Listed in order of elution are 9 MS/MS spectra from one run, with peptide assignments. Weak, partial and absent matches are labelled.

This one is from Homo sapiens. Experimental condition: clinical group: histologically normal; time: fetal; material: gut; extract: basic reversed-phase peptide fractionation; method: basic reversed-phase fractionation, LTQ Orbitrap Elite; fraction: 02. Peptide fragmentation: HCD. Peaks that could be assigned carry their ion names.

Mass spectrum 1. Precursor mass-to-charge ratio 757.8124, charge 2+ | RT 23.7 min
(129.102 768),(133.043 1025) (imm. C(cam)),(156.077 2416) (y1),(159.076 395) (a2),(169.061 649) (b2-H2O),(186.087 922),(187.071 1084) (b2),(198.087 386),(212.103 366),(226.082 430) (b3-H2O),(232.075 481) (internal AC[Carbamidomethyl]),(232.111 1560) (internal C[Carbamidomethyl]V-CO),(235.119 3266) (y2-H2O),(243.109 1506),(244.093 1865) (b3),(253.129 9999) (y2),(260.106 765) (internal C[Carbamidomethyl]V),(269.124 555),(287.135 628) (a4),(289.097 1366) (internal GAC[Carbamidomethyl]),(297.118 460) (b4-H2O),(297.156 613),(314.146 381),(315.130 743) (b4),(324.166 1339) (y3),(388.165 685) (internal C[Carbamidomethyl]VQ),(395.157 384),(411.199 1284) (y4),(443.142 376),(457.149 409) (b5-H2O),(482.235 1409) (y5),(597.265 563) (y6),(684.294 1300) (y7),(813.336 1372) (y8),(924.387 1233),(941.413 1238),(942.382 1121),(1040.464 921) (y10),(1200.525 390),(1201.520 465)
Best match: GQ[Deamidated]GAC[Carbamidomethyl]VQESDASAPH
P(correct): 0.55
Alternatives: GQGAC[Carbamidomethyl]VQ[Deamidated]ESDASAPH 0.45
The doubt is over which residue is modified.
Protein match: Insulin-like growth factor-binding protein 1 (IGFBP1, P08833)
Residues: 100-114
Species: Homo sapiens
Neutral mass: 1513.610 Da

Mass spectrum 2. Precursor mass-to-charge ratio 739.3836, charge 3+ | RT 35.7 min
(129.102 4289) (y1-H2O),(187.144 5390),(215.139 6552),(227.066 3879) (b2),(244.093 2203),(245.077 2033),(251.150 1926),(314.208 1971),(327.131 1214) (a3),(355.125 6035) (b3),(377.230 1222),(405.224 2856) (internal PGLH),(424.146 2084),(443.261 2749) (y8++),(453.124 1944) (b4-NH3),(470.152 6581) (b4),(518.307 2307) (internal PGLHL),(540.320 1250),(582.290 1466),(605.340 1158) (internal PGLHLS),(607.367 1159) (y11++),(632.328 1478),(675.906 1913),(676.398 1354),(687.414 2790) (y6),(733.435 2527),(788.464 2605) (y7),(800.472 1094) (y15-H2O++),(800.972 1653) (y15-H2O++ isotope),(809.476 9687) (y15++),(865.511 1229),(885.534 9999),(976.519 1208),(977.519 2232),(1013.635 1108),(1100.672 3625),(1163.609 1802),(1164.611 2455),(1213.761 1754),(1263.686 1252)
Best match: [Gln->pyro-Glu]-QDQDEPGLHLSKPTSSIRPK
P(correct): 0.90
Calculated mass: 2215.1233 Da
Protein match: Specifically androgen-regulated gene protein (SARG, Q9BW04)
Residues: 358-377
Species: Homo sapiens
Neutral mass: 2215.129 Da

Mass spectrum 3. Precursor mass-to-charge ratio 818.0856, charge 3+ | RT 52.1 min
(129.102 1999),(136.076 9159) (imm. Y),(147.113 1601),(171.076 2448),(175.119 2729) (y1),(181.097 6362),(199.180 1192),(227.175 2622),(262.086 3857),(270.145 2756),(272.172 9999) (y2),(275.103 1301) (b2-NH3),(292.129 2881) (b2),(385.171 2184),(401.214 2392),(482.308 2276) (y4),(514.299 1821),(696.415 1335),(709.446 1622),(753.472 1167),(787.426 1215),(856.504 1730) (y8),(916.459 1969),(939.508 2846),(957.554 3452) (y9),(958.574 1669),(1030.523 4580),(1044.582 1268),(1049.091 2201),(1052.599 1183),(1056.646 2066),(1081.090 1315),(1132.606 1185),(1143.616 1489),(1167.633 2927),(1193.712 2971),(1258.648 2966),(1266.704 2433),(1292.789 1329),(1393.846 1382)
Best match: YQPTM[Oxidation]EGVHTVHVTFAGVPIPR
P(correct): 0.90
Calculated mass: 2451.2369 Da
Protein match: Filamin-A (FLNA, P21333)
Residues: 446-467
Species: Homo sapiens
Neutral mass: 2451.235 Da

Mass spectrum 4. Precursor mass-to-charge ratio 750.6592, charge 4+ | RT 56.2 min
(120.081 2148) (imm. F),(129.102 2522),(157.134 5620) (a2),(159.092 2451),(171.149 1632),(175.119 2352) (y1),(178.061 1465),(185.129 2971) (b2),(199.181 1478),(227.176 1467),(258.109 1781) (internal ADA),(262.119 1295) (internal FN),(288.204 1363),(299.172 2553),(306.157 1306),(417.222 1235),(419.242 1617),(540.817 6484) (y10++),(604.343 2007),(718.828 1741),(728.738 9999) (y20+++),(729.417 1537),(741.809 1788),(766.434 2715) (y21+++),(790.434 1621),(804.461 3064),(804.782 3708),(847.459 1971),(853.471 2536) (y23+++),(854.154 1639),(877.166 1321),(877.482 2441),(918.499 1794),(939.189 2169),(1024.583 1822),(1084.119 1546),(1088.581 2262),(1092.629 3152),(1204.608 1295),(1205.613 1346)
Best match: AIADAFNLPSSHLRPITDSPVLGAQRPR
P(correct): 0.90
Calculated mass: 2998.6101 Da
Protein match: Methionine adenosyltransferase 2 subunit beta (MAT2B, Q9NZL9)
Residues: 264-291
Species: Homo sapiens
Neutral mass: 2998.608 Da

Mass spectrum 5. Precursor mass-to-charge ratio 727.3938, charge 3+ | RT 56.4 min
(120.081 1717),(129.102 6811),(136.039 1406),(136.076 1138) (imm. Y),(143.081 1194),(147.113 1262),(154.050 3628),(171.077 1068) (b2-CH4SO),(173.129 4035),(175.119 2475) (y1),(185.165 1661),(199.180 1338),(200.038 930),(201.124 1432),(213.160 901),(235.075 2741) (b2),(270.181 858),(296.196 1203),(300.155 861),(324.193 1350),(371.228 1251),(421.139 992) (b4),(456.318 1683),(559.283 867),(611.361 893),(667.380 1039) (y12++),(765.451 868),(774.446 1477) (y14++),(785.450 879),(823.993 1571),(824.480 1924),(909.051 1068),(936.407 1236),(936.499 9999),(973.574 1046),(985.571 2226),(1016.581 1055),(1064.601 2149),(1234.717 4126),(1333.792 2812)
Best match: SM[Oxidation]EGIVTIVGLKPETTYAVR
P(correct): 0.90
Calculated mass: 2179.1559 Da
Protein match: Neural cell adhesion molecule 1 (NCAM1, P13591)
Residues: 566-585
Species: Homo sapiens
Neutral mass: 2179.160 Da

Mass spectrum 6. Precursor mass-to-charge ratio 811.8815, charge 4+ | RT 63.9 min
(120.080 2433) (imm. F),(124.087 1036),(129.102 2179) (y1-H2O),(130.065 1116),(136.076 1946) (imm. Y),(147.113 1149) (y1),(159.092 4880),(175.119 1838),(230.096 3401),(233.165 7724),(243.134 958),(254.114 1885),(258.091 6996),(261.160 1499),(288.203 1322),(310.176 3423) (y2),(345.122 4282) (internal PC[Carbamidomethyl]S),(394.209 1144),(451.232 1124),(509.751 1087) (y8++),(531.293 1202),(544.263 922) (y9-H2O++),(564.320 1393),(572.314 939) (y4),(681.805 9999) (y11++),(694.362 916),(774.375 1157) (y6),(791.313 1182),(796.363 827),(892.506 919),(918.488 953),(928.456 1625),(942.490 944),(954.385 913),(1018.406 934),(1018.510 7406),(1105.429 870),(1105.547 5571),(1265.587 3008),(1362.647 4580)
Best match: [Carbamyl]-MLEDGNLHVTQGAGRFIPC[Carbamidomethyl]SPFSDYVYK
P(correct): 0.60
Alternatives: something else 0.40
Neutral mass: 3243.497 Da

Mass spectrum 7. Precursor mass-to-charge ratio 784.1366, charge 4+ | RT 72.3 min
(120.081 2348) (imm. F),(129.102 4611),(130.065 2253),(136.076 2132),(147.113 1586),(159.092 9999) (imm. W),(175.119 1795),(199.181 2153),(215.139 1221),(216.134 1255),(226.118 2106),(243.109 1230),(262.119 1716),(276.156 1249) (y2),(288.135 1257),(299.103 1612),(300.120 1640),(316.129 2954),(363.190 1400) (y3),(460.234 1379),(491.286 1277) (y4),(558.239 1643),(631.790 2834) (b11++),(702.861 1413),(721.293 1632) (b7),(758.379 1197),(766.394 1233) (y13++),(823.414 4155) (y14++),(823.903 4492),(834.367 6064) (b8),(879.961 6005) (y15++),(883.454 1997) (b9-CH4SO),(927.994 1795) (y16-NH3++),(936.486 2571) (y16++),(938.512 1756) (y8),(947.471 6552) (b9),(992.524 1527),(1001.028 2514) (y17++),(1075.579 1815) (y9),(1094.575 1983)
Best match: SM[Oxidation]GGKEDLIWELLNQAQEHFGKDKSKE
P(correct): 0.90
Calculated mass: 3132.5186 Da
Protein match: Serotransferrin (TF, P02787)
Residues: 274-300
Species: Homo sapiens
Neutral mass: 3132.517 Da

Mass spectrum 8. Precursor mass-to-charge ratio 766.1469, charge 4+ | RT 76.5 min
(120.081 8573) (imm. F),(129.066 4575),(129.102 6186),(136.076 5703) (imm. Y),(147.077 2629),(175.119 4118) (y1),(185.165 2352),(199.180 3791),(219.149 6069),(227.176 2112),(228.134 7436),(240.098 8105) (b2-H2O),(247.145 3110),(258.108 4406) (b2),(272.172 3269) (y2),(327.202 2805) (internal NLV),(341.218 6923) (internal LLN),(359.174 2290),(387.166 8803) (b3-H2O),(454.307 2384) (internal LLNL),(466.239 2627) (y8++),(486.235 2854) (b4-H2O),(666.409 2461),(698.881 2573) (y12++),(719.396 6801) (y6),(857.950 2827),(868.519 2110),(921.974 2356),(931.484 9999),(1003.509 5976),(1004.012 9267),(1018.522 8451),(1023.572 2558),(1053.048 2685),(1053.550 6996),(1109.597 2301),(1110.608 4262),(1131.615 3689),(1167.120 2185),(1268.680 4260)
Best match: EQFVLLNLVYETTDKHLSPDGQYVPR
P(correct): 0.60
Alternatives: something else 0.40
Neutral mass: 3060.558 Da

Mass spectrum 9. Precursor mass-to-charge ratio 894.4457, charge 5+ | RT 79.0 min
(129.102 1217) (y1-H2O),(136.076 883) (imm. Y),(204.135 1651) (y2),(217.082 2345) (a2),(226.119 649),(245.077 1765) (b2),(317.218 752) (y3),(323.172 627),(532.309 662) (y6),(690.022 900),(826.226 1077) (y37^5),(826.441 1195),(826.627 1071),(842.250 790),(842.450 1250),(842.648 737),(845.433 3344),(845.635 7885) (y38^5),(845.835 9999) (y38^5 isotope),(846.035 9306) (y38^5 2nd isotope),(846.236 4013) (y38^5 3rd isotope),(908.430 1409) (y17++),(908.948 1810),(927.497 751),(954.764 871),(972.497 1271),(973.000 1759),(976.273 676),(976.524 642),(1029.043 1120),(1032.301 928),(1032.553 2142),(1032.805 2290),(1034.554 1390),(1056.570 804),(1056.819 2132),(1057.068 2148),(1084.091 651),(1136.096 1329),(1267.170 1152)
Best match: DEPPQ[Deamidated]SPWDRVKDLATVYVDVLKDSGRDYVSQFEGSALGK
P(correct): 0.35
Alternatives: DEPPQSPWDRVKDLATVYVDVLKDSGRDYVSQFEGSALGK as its M+1 isotope 0.20; something else 0.45
Neutral mass: 4467.192 Da